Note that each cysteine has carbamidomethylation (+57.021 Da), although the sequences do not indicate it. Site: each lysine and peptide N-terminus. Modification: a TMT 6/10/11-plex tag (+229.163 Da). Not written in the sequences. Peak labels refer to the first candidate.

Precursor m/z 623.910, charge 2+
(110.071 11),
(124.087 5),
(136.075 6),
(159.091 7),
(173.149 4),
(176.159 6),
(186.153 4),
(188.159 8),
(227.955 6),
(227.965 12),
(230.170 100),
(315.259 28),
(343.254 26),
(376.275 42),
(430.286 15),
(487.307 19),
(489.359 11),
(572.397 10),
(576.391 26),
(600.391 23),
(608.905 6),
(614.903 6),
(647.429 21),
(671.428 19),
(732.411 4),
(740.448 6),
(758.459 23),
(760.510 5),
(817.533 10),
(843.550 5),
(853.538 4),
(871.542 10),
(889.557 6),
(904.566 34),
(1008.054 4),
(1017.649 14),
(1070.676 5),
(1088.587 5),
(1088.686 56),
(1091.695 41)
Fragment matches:
mz,ion
376.275,y1+ +K
489.359,y2+ +L
576.391,y3+ +S
647.429,y4+ +A
760.510,y5+ +L
817.533,y6+ +G
904.566,y7+ +S
343.254,b1+ +L
430.286,b2+ +S
487.307,b3+ +G
600.391,b4+ +L
671.428,b5+ +A
758.459,b6+ +S
871.542,b7+ +L
740.448,b6-H2O+
853.538,b7-H2O+
315.259,a1+
572.397,a4+
843.550,a7+
614.903,precursor-H2O++
230.170,cleaved tag
Proposed sequence: LSGLASLK
How sure: 0.99
PTMs: only the fixed ones
Molecular formula: C51[13C]8H105N11[15N]2O15
Calculated mass: 1245.8062 Da
Matched intensity: 68%
Backbone bonds with an ion: 7 of 7
Precursor neutral mass: 1245.805 Da
Stretches of unproven order: none

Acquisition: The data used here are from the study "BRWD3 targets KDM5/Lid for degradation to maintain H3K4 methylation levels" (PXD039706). Organism(s): Drosophila melanogaster. Experimental condition: material: embryos; time: 18-24 h after egg laying; extract: anti-HA immunoprecipitation; mixed conditions: BRWD3-HA IP and Oregon-R control IP, 3 replicates each. The digest was prepared with trypsin. Precursors were fragmented using HCD; instrument: Orbitrap Fusion.